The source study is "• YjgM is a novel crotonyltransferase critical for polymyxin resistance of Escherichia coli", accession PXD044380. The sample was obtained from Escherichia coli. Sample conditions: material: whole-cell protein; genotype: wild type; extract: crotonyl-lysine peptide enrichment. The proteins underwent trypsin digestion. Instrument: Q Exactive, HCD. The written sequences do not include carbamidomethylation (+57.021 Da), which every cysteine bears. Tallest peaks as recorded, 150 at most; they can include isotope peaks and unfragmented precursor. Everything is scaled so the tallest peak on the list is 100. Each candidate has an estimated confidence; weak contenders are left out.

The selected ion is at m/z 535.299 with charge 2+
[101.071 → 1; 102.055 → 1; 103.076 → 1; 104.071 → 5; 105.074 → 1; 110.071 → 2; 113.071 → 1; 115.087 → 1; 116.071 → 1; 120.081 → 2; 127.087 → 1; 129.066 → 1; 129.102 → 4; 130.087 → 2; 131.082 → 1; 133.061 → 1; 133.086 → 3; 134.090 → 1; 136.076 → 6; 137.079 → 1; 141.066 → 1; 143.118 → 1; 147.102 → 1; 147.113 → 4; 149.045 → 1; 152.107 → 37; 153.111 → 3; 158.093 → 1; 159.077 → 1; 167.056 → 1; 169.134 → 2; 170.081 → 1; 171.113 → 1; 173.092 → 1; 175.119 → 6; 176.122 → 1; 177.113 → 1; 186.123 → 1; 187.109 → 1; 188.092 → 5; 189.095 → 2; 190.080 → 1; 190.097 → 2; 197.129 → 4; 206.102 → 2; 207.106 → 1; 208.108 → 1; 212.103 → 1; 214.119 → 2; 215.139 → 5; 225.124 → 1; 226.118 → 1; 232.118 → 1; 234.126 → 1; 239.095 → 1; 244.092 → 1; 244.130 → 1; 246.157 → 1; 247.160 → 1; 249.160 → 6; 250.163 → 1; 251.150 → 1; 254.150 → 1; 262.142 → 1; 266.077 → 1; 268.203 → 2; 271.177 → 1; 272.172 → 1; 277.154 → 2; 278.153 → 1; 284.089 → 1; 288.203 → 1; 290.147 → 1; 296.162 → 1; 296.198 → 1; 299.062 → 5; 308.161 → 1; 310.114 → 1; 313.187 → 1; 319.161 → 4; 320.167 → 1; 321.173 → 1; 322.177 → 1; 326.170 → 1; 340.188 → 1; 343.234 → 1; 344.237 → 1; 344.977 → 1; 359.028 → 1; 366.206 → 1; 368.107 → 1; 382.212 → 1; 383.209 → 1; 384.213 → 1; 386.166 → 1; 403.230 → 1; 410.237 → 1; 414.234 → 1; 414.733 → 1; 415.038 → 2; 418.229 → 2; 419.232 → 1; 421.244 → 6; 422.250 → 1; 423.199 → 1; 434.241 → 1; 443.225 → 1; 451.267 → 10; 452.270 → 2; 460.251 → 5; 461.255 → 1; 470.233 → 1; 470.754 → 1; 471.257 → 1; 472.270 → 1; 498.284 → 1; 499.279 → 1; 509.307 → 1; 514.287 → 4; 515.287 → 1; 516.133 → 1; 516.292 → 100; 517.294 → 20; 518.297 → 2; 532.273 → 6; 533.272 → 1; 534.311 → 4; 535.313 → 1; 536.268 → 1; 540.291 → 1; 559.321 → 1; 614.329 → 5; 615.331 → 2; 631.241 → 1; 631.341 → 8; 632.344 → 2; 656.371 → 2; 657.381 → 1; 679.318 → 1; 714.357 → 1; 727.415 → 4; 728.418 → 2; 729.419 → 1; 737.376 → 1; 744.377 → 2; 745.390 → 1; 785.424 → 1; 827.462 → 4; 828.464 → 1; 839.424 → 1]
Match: EIK[Crotonyl]VNVGDK
P(correct): 50%
Runners-up: ELK[Crotonyl]VNVGDK (50%)
The I/L forms fit the peaks equally well.
Precursor neutral mass: 1068.583 Da
Ions assigned, assuming the first: 147.113 [y1], 262.142 [y2], 319.161 [y3], 418.229 [y4], 532.273 [y5], 631.341 [y6], 827.462 [y7], 414.234 [y7 2+], 129.102 [y1-H2O], 130.087 [y1-NH3], 244.130 [y2-H2O], 225.124 [b2-H2O], 421.244 [b3-H2O], 102.055 [a1], 215.139 [a2], 320.167 [y3 iso1], 321.173 [y3 iso2], 414.733 [y7 2+ iso1], 419.232 [y4 iso1], 422.250 [b3-H2O iso1], 533.272 [y5 iso1], 632.344 [y6 iso1], 828.464 [y7 iso1]